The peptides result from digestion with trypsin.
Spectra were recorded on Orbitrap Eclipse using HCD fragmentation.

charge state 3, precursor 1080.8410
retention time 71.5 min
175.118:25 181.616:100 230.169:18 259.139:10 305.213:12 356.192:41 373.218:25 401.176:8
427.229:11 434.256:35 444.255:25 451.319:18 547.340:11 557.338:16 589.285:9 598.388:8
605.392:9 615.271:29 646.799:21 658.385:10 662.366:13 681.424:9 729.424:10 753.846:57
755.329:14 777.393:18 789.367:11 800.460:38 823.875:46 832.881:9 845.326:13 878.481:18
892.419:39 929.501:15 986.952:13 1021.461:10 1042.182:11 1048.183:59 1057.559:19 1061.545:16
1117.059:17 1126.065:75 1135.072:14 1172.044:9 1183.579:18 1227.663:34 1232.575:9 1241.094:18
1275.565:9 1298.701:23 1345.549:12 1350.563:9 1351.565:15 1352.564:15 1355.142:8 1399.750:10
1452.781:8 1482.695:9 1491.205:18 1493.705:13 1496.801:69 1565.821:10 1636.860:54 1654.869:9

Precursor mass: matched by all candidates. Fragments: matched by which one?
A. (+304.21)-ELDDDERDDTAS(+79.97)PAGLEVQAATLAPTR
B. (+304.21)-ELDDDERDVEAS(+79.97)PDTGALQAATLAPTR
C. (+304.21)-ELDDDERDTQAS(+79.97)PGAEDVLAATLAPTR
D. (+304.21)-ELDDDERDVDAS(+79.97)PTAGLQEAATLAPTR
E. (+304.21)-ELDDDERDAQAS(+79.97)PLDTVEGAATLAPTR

D = (+304.21)-ELDDDERDVDAS(+79.97)PTAGLQEAATLAPTR. The b and y ions that match come to 16 for A, 16 for B, 16 for C, 24 for D and 16 for E.

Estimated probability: 0.90
Annotation:
ion	m/z
y1 +R	175.118
y3 +PT	373.218
y4 +A	444.255
y5 +L	557.338
y6 +T	658.385
y7 +A	729.424
y8 +A	800.460
y9 +E	929.501
y10 +Q	1057.559
y12 +GL	1227.663
y13 +A	1298.701
y14 +T	1399.750
y15 +P	1496.801
y23(2+)	1232.575
b1 +(+304.21)-E	434.256
b2 +L	547.340
b3 +D	662.366
b4 +D	777.393
b5 +D	892.419
b6 +E	1021.461
b7(2+) +R	589.285
b8(2+) +D	646.799
b10(2+) +VD	753.846
b11(2+) +A	789.367
y2-NH3	259.139
y3-NH3	356.192
y4-NH3	427.229
y16-H3PO4	1565.821
y17-H3PO4	1636.860
y21-H3PO4(2+)	1061.545
y22-H3PO4(2+)	1126.065
y23-H3PO4(2+)	1183.579
y24-H3PO4(2+)	1241.094
y26-H3PO4(2+)	1355.142
b8-NH3	1275.565
b12-H3PO4(2+)	823.875
b16-H3PO4(2+)	986.952
b19-H3PO4(2+)	1172.044
precursor-H3PO4(3+)	1048.183
internal DER	401.176
cleaved tag	305.213